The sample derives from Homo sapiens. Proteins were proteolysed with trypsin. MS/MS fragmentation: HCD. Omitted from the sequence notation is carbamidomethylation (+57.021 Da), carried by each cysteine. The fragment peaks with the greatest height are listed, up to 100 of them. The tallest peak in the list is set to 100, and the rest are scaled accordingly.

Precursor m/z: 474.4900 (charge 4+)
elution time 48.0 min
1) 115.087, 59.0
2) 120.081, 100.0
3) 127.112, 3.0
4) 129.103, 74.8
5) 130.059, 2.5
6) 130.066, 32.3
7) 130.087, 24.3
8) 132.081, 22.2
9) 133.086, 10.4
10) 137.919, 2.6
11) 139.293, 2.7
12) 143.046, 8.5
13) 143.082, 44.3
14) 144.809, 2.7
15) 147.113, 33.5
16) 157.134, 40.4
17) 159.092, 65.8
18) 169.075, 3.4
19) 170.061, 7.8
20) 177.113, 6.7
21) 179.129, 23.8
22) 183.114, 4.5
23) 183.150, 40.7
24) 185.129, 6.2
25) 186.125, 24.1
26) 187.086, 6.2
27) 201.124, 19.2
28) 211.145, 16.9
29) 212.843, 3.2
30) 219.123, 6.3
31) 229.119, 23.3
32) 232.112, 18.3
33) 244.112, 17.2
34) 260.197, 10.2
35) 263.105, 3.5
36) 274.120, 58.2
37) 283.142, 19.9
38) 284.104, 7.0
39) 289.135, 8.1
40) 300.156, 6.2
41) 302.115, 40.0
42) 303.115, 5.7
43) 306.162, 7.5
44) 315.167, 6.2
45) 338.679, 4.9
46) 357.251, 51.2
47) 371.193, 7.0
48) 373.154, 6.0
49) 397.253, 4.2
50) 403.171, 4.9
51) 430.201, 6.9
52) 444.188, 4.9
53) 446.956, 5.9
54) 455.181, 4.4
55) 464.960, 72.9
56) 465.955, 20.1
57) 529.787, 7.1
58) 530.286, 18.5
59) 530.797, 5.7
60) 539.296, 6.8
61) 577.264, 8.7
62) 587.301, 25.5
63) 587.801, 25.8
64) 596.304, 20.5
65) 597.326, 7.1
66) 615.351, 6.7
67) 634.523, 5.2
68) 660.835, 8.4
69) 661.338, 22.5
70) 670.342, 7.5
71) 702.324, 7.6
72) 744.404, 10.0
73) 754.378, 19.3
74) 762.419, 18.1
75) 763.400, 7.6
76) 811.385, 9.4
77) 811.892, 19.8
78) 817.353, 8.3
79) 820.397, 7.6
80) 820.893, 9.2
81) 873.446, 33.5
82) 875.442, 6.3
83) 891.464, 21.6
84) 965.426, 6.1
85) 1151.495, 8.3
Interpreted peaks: 147.113 [y1 +K]; 260.197 [y2 +I]; 357.251 [y3 +P]; 179.129 [y3(2+)]; 615.351 [y6 +SGN]; 762.419 [y7 +F]; 891.464 [y8 +E]; 596.304 [y11(2+) +DGK]; 820.397 [y14(2+) +DWF]; 143.082 [b2 +AA]; 371.193 [b4 +ID]; 129.103 [y1-H2O]; 130.087 [y1-NH3]; 744.404 [y7-H2O]; 873.446 [y8-H2O]; 529.787 [y10-H2O(2+)]; 587.301 [y11-H2O(2+)]; 660.835 [y12-H2O(2+)]; 811.385 [y14-H2O(2+)]; 115.087 [a2]; 157.134 [internal AI-CO]; 183.150 [internal PI-CO]; 185.129 [internal AI]; 186.125 [internal GK]; 201.124 [internal ID-CO]; 211.145 [internal PI]; 229.119 [internal ID]; 263.105 [internal FD]; 274.120 [internal DW-CO]; 300.156 [internal AID]; 302.115 [internal DW]; 315.167 [internal GKE]; 120.081 [Imm-F]; 159.092 [Imm-W]; 587.801 [y11-H2O(2+) iso1]; 820.893 [y14(2+) iso1]
Peptide call: AAIDWFDGKEFSGNPIK 0.99
Mods: none | Chemical formula: C88H127N21O26 | Precursor mass error: +2.5 ppm | Share of listed intensity explained: 66% | Bond coverage: 10 of 16 | From protein: RNA-binding protein FUS (FUS, P35637) | Taxon: Homo sapiens | Observed mass: 1893.931 Da